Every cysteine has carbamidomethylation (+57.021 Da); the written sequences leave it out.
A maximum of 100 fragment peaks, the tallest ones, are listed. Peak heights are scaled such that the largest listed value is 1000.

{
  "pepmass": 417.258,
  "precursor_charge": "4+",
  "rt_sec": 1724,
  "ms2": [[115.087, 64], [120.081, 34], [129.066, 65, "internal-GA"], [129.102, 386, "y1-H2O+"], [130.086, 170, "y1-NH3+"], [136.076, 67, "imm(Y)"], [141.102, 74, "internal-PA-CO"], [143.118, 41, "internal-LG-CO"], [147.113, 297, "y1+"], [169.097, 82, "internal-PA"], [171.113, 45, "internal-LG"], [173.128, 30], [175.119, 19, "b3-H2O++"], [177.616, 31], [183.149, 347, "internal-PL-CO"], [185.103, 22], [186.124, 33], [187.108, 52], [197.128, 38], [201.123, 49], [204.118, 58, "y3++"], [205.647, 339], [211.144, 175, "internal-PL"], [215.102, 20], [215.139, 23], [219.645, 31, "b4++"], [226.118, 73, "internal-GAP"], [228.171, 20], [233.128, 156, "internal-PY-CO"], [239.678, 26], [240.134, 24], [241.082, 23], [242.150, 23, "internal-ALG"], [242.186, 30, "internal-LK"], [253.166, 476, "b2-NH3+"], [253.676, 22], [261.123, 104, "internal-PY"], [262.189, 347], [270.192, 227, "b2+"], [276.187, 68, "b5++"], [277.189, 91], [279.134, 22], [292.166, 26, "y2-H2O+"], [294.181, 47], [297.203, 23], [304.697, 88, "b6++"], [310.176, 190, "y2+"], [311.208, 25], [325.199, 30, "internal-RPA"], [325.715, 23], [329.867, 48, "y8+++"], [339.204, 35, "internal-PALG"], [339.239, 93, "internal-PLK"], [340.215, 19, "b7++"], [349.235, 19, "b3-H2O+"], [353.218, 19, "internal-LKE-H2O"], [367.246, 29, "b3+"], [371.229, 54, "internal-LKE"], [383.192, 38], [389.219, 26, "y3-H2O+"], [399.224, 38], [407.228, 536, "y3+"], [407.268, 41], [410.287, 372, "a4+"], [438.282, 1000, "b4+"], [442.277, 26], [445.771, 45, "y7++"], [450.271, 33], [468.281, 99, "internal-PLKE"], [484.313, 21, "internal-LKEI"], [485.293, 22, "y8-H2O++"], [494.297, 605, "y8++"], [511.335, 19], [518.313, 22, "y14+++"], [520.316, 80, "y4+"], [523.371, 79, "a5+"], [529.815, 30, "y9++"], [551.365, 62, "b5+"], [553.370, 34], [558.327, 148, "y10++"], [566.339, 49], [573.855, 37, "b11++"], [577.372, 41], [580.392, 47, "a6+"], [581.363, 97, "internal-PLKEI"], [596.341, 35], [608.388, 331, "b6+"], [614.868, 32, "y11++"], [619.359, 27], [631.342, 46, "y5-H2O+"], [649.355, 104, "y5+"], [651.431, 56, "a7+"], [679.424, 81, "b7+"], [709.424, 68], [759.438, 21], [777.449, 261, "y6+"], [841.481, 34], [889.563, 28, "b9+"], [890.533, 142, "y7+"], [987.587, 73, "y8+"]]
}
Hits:
1) LRPALGAPLKEIPYK (almost certain, 99%)
Formula: C79H132N20O19 | Calculated mass: 1664.9978 Da | Cleavages seen: 14 of 14 | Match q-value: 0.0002 | Protein's organism: Acetivibrio thermocellus

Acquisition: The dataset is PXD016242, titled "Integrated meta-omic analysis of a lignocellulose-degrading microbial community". Sample details: organism: SEM1b microbial consortium (Ruminiclostridium thermocellum, Coprothermobacter proteolyticus, Methanothermobacter thermautotrophicus and others); material: cells from culture; medium: spruce cellulose medium; time: 23 h. Cleaved with trypsin. Mass spectrometer Q Exactive, fragmentation HCD.